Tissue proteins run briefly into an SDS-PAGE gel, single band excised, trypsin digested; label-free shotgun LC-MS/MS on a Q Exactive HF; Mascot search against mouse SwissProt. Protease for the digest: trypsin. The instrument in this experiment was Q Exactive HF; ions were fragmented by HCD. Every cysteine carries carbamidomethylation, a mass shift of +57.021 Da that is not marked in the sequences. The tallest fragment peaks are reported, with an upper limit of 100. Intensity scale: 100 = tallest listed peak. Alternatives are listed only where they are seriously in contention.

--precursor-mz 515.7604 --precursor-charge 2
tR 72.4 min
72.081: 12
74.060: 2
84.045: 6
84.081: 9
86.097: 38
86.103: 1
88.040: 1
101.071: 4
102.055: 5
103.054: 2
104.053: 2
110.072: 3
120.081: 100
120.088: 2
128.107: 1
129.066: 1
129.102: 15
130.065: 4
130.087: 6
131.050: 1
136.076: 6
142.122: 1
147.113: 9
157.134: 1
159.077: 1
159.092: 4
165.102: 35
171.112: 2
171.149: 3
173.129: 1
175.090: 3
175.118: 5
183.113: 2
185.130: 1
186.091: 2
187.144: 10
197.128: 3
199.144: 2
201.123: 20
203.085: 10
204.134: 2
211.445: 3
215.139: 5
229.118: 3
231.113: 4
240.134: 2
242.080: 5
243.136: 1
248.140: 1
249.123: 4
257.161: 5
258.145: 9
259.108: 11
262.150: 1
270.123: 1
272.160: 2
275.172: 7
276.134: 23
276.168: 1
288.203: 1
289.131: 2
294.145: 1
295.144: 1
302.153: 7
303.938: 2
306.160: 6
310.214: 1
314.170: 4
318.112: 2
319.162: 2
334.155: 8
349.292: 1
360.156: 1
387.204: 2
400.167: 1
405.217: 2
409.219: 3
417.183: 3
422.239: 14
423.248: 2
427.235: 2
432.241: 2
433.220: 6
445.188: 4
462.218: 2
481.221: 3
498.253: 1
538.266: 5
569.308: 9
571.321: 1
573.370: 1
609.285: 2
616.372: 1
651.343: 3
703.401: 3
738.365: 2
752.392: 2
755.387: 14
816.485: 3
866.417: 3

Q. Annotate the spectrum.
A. y1 at 147.113, y2 at 275.172, y3 at 422.239, y4 at 569.308, y5 at 755.387, b2 at 276.134, b3 at 462.218, b4 at 609.285, y1-H2O at 129.102, y1-NH3 at 130.087, y2-H2O at 257.161, y2-NH3 at 258.145, y3-NH3 at 405.217, y5-NH3 at 738.365, y6-NH3 at 866.417, b2-NH3 at 259.108, b3-NH3 at 445.188, a2 at 248.140, WFF internal at 481.221, Imm-Q-NH3 at 84.045, Imm-K-NH3 at 84.081, Imm-Q at 101.071, Imm-F at 120.081, Imm-W at 159.092

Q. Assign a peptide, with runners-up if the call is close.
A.
1) FQWFFQK (prob. 0.99)

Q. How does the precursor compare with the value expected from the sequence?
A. Calculated m/z: 515.7609; error: -1.0 ppm.